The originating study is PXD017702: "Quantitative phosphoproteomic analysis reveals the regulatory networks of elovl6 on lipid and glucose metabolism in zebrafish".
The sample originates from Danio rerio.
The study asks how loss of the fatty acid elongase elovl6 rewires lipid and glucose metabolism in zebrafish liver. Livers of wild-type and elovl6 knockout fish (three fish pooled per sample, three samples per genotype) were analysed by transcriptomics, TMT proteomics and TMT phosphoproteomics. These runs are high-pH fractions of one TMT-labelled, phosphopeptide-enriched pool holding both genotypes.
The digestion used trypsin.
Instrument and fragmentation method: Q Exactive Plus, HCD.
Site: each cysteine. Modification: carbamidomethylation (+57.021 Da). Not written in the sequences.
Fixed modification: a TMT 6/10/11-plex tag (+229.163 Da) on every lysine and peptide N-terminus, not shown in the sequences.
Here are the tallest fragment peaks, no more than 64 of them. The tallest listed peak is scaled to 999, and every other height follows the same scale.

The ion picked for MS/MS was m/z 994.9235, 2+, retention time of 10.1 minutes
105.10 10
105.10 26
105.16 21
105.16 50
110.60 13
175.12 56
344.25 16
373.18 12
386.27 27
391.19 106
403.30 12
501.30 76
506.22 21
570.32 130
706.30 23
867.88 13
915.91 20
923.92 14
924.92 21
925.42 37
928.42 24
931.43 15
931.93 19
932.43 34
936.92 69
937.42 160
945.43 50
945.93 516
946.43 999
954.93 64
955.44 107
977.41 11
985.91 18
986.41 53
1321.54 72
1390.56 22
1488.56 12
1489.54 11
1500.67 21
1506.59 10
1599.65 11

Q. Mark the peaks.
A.
  175.12 y1
  373.18 y3-H2O
  386.27 b1
  391.19 y3
  501.30 b2
  506.22 y4
  570.32 b3-H3PO4
  706.30 y6
  945.93 prec-H3PO4²⁺
  946.43 prec-H3PO4²⁺ M+1
  985.91 prec-H2O²⁺
  986.41 prec-NH3²⁺
  1321.54 y12
  1390.56 y13-H3PO4
  1500.67 b12-H3PO4

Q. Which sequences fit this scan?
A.
1) RDS[Phospho]PSNSTEAEDSER - firm, 98%

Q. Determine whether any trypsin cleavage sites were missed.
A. The chain stayed uncut after R1, which makes 1.

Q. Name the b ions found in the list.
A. b1 and b2.

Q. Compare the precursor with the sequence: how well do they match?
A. Taking 994.9234 as the calculated m/z, the error equals +0.1 ppm.

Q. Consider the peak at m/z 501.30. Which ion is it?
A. The peak at m/z 501.30 comes from b2, that is, the first 2 residues (RD), charge 1+.